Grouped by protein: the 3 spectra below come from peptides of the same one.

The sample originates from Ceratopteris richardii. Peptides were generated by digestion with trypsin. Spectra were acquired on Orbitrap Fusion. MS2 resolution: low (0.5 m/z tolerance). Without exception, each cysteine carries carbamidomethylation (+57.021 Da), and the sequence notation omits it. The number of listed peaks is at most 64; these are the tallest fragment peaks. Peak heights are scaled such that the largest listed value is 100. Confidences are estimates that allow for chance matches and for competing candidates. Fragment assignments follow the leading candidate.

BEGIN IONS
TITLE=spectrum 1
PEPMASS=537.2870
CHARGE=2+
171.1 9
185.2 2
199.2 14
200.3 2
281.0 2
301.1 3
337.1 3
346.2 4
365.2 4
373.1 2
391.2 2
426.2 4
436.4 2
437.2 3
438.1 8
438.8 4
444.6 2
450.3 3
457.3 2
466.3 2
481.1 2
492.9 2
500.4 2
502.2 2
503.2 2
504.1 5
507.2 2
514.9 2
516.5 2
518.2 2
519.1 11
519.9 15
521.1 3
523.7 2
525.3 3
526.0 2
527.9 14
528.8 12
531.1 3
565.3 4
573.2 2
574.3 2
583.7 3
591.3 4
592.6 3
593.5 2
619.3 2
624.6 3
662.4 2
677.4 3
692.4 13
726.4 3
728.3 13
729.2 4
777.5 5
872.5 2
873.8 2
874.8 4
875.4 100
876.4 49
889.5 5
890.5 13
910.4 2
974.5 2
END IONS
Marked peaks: 450.3: y4, 565.3: y5, 728.3: y6, 875.4: y7, 974.5: y8, 199.2: b2, 346.2: b3, 171.1: a2, 527.9: precursor-H2O^2, 729.2: y6+i, 876.4: y7+i
Best match: VVFYDGVFK
Chance of being right: 0.99

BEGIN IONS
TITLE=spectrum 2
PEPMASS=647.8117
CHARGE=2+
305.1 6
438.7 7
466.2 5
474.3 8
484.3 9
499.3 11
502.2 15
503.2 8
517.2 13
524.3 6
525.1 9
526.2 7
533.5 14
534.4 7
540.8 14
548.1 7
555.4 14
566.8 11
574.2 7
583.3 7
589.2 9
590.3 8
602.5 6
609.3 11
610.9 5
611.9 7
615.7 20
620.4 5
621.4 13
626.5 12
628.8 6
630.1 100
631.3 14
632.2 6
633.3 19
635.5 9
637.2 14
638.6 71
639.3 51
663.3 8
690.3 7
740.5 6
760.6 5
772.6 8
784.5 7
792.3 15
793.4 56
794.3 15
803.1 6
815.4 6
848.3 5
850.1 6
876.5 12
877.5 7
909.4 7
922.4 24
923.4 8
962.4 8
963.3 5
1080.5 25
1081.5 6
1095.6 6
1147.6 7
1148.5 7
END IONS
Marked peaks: 305.1: y3, 630.1: y6, 793.4: y7, 922.4: y8, 1080.5: y10, 540.8: y10^2, 502.2: b5, 1148.5: b11, 589.2: y11-H2O^2, 484.3: b5-H2O, 474.3: a5, 962.4: a9, 638.6: precursor-H2O^2, 631.3: y6+i, 794.3: y7+i, 923.4: y8+i, 1081.5: y10+i
Best match: VDGTEYPDLASK
Chance of being right: 0.99

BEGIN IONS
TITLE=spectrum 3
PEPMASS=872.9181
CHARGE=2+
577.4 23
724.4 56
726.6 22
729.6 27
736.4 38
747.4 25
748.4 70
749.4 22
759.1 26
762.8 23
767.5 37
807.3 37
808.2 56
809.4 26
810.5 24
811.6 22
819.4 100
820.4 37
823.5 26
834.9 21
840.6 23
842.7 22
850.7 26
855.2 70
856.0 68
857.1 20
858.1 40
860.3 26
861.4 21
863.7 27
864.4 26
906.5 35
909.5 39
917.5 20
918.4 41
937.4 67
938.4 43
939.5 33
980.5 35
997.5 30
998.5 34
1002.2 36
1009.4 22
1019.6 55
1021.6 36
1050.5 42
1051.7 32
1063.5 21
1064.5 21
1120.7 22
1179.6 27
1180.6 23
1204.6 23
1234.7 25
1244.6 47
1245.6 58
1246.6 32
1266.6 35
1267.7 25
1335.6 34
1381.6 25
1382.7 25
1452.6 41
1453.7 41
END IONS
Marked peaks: 577.4: y5, 724.4: y6, 823.5: y7, 937.4: y8, 1050.5: y9, 1179.6: y10, 1266.6: y11, 1381.6: y12, 1452.6: y13, 808.2: b7, 1021.6: b9, 863.7: precursor-H2O^2, 809.4: b7+i, 938.4: y8+i, 1051.7: y9+i, 1180.6: y10+i, 1267.7: y11+i, 1382.7: y12+i, 1453.7: y13+i
Best match: YEADSEINVFETSIK
Chance of being right: 0.99

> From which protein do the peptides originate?
protein disulfide-isomerase (KP509_28G042400, A0A8T2RDR5).

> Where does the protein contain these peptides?
VDGTEYPDLASK (159-170), VVFYDGVFK (291-299), YEADSEINVFETSIK (318-332).

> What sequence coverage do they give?
Of the 588 residues in the protein, the peptides cover 36, or 6%.